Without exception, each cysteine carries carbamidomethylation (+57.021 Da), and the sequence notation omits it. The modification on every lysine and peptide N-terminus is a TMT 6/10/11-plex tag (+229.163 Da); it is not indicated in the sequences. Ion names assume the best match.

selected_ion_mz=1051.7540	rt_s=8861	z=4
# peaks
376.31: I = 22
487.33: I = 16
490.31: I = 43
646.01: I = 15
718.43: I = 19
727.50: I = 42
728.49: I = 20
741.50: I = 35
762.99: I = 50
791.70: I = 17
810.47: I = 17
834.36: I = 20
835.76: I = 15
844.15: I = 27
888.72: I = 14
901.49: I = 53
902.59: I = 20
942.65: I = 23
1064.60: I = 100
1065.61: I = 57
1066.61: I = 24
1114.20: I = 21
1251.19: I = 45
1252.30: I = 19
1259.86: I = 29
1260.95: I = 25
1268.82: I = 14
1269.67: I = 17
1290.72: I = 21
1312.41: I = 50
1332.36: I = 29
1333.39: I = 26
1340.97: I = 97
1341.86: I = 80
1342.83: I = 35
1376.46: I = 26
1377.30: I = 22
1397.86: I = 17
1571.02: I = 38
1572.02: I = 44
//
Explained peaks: 376.31 (y1 +K); 490.31 (y2 +N); 718.43 (y4 +DL); 844.15 (y11^2+); 1268.82 (y19^2+); 1312.41 (y20^2+ +S); 1376.46 (y22^2+ +AG); 1571.02 (y25^2+ +PEY); 741.50 (b5); 901.49 (b6 +C); 1064.60 (b7 +Y); 1290.72 (b9 +PE); 646.01 (b9^2+); 727.50 (b10^2+ +Y); 791.70 (b12^2+ +AG); 942.65 (b15^2+ +SNT); 1397.86 (b23^2+); 1259.86 (b21^2+ or y19-18^2+); 1332.36 (b22-18^2+ or y21-17^2+); 1340.97 (y21^2+ or b22^2+); 902.59 (b6 isotope); 1065.61 (b7 isotope)
Assignment: SPLTICYPEYAGSNTYEEAAAYIQCQFEDLNK [90%]
Mass error: +0.2 ppm | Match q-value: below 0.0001 | Protein: Guanine nucleotide-binding protein G(i) subunit alpha-1 (GNAI1, P63096) | Precursor neutral mass: 4202.987 Da

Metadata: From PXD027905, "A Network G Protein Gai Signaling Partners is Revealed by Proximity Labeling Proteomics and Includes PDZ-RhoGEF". Sample organism: Homo sapiens. The peptides come from proteins digested with trypsin. Tandem mass spectra were obtained on Orbitrap Fusion by means of CID fragmentation. Fragment tolerance: 0.5 m/z.